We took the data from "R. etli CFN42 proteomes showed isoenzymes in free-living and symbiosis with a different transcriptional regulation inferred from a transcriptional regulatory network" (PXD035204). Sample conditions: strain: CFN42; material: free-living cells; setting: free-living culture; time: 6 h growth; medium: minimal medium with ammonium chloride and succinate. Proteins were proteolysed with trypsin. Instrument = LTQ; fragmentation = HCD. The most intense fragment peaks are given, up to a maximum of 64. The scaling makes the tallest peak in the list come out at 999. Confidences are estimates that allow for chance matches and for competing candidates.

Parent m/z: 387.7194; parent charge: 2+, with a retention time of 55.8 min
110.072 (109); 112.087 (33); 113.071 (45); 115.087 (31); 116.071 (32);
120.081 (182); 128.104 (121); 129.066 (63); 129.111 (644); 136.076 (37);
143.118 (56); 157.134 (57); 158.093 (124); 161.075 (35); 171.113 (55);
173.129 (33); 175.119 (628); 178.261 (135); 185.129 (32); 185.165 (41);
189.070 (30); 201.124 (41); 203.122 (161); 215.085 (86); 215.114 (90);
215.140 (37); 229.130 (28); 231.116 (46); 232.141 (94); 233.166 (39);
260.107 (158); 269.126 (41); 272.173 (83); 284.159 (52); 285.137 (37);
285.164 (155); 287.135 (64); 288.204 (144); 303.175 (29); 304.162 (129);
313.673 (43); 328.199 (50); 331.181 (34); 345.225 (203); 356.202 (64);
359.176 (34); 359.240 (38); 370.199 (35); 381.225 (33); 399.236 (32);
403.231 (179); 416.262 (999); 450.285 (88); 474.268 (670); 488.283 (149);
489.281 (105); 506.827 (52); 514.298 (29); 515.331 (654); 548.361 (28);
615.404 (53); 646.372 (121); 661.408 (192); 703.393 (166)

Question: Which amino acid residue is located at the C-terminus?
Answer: Arginine (R)

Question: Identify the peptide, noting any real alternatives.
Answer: AGMVAIGR
P(correct): 99%

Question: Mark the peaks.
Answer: 112.087 (Imm-R-NH3), 129.066 (b2), 143.118 (internal VA-CO), 157.134 (internal AI-CO), 158.093 (y1-NH3), 161.075 (internal GM-CO), 171.113 (internal VA), 175.119 (y1), 185.129 (internal AI), 189.070 (internal GM), 203.122 (internal MV-CO), 215.114 (y2-NH3), 231.116 (internal MV), 232.141 (y2), 260.107 (b3), 328.199 (y3-NH3), 331.181 (a4), 345.225 (y3), 359.176 (b4), 399.236 (y4-NH3), 416.262 (y4), 515.331 (y5), 646.372 (y6), 703.393 (y7)

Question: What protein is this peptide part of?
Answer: Indoleacetamide hydrolase (RHE_PE00322, Q2K0W3), residues 116 to 123.